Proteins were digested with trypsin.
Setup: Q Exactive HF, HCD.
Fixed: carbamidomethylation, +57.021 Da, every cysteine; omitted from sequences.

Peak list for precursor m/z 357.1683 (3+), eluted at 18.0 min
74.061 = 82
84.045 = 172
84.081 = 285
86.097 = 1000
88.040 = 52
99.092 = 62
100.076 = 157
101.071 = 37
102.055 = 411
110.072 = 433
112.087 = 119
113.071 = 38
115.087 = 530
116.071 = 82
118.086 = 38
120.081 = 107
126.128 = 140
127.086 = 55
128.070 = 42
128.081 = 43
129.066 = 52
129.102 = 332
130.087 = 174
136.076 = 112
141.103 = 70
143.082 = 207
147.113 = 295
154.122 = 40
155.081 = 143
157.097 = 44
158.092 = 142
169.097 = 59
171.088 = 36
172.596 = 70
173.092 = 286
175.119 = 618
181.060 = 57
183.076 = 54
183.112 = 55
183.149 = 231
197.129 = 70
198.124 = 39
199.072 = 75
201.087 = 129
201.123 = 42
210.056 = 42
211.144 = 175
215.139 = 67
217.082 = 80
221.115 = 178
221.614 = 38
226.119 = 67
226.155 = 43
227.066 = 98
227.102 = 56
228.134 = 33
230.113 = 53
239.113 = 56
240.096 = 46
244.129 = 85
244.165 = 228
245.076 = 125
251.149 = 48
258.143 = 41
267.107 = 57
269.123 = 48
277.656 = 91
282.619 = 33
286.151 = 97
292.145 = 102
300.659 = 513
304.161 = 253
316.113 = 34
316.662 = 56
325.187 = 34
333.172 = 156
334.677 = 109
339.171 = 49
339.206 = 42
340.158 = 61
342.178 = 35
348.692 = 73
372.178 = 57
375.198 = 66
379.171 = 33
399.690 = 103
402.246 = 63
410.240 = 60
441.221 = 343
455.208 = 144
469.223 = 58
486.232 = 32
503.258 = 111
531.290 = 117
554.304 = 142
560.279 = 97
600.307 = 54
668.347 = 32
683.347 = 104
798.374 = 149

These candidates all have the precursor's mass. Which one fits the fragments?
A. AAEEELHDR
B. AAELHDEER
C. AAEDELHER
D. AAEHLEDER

Selected: C, AAEDELHER.

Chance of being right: 0.99
Interpreted peaks: imm(L/I) at 86.097, y1 at 175.119, a2 at 115.087, imm(H) at 110.072, imm(E) at 102.055, y3 at 441.221, y2 at 304.161, b2 at 143.082, y3^2 at 221.115, imm(E-18) at 84.045, y5-18^2 at 333.172, y6 at 798.374, y7-18^2 at 455.208, y1-17 at 158.092, y4 at 554.304, imm(R-17) at 112.087, y5 at 683.347, y6^2 at 399.690, y2-18 at 286.151, y4^2 at 277.656, a3 at 244.129, imm(D) at 88.040, y3^2 iso1 at 221.614, y5^2 at 342.178, int AED at 316.113